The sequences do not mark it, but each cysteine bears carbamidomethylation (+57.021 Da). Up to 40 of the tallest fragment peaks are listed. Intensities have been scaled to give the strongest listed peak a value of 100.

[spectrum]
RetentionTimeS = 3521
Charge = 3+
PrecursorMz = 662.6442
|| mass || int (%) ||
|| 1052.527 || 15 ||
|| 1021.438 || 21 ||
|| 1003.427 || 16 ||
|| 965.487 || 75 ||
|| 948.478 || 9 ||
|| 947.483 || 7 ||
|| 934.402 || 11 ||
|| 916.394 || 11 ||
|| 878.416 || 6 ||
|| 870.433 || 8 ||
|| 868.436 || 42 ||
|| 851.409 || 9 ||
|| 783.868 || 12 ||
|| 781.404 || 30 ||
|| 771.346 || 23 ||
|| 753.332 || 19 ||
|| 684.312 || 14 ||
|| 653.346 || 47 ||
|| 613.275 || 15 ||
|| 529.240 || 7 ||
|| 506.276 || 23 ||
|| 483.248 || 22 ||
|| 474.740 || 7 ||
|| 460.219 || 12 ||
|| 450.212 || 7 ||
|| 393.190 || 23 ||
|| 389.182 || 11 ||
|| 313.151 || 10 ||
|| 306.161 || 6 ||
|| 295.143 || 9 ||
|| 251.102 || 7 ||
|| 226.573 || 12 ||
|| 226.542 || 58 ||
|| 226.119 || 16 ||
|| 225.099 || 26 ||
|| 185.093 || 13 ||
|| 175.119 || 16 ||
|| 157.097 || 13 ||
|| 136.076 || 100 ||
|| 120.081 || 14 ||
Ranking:
#1 SHPQYASYSPSQFISMR (confidence 99%)
PTMs: none
Theoretical neutral mass: 1984.9101 Da
Bond coverage: 14 of 16
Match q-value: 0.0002
Protein: Rhamnogalacturonase A/B/Epimerase-like pectate lyase domain-containing protein (FOMPIDRAFT_38604, S8G2E8)
Residues the ladder does not order: S1-H2, P3-Q4
Fragment annotation: 120.081 is Imm-F | 136.076 is Imm-Y | 157.097 is internal SP-CO | 175.119 is y1 | 185.093 is internal SP | 225.099 is b2 | 226.119 is internal PQ | 251.102 is internal SY | 295.143 is internal PSQ-H2O | 306.161 is y2 | 313.151 is internal PSQ | 389.182 is internal PQY | 393.190 is y3 | 450.212 is b4 | 460.219 is internal PQYA | 474.740 is y8-NH3²⁺ | 483.248 is y8²⁺ | 506.276 is y4 | 613.275 is b5 | 653.346 is y5 | 684.312 is b6 | 753.332 is b7-H2O | 771.346 is b7 | 781.404 is y6 | 851.409 is y7-NH3 | 868.436 is y7 | 916.394 is b8-H2O | 934.402 is b8 | 947.483 is y8-H2O | 965.487 is y8 | 1003.427 is b9-H2O | 1021.438 is b9 | 1052.527 is y9

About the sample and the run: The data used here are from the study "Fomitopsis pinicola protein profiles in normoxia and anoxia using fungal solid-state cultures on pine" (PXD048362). Derived from Fomitopsis pinicola. The protease used was trypsin. MS/MS acquired on Orbitrap Exploris 480.